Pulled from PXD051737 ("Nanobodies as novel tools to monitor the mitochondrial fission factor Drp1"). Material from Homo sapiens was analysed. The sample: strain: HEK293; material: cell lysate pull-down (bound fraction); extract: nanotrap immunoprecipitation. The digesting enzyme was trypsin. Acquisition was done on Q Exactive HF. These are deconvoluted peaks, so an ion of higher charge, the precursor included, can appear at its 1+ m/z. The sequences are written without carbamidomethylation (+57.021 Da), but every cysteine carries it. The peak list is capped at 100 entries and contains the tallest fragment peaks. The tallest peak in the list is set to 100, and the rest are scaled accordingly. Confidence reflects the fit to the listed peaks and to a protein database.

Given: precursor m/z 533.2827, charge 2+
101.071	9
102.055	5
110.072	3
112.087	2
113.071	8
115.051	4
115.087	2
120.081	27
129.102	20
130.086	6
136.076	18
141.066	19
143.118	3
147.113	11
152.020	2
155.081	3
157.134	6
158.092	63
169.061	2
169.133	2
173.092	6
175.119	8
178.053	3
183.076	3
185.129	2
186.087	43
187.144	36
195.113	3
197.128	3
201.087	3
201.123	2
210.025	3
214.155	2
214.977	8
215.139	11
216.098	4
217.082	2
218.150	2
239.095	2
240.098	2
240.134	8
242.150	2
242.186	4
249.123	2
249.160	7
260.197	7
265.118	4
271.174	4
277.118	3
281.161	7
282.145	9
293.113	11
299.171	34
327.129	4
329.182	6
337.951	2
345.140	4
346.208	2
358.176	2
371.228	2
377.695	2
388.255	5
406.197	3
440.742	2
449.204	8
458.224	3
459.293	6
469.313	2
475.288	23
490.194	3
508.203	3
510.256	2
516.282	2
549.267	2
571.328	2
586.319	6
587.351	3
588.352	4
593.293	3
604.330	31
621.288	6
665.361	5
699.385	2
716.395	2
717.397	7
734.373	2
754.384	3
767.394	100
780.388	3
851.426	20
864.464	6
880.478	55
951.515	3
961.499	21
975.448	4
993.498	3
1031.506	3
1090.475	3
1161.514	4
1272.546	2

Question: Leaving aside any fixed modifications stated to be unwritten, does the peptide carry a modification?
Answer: No reportable modification.

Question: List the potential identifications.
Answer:
* NALYESQLK | 99%

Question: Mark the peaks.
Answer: 767.394 y6, 158.092 a2, 880.478 y7, 186.087 b2, 299.171 b3, 604.330 y5, 475.288 y4, 129.102 y1-18, 136.076 immonium Y, 147.113 y1, 293.113 int(YE), 101.071 immonium Q, 282.145 b3-17, 260.197 y2, 281.161 b3-18, 130.086 y1-17, 157.134 int(AL-28), 586.319 y5-18, 329.182 int(SQL), 388.255 y3, 102.055 immonium E, 271.174 a3, 327.129 int(ESQ-18), 345.140 int(ESQ), 242.186 y2-18, 265.118 int(YE-28), 216.098 int(SQ), 508.203 int(YESQ), 406.197 int(LYE), 951.515 y8, 458.224 int(ESQL), 242.150 int(QL), 185.129 int(AL), 371.228 y3-17, 169.061 b2-17, 217.082 int(ES), 440.742 y7^2+, 214.155 int(QL-28)